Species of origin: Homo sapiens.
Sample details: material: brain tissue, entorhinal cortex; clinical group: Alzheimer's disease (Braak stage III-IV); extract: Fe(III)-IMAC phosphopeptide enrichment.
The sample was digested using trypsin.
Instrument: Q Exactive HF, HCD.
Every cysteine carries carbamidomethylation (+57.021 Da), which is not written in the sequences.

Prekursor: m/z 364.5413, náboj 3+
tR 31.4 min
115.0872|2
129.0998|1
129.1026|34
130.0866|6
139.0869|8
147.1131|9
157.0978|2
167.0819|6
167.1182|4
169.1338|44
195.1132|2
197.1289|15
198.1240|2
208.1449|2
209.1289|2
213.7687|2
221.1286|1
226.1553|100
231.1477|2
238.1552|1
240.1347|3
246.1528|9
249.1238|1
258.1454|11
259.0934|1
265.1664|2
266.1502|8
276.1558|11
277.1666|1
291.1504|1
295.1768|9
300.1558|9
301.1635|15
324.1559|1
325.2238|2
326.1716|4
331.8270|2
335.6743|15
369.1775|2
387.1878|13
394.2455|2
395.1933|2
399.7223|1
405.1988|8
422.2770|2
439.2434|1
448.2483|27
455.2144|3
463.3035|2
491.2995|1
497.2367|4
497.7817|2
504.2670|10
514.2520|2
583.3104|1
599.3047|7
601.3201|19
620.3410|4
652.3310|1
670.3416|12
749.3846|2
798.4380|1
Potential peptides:
- LDQELAKFK	possible, 50%
Interpreted peaks:
147.1131: y1
422.2770: y3
599.3047: b5
670.3416: b6
798.4380: b7
399.7223: b7++
129.1026: y1-H2O
130.0866: y1-NH3
652.3310: b6-H2O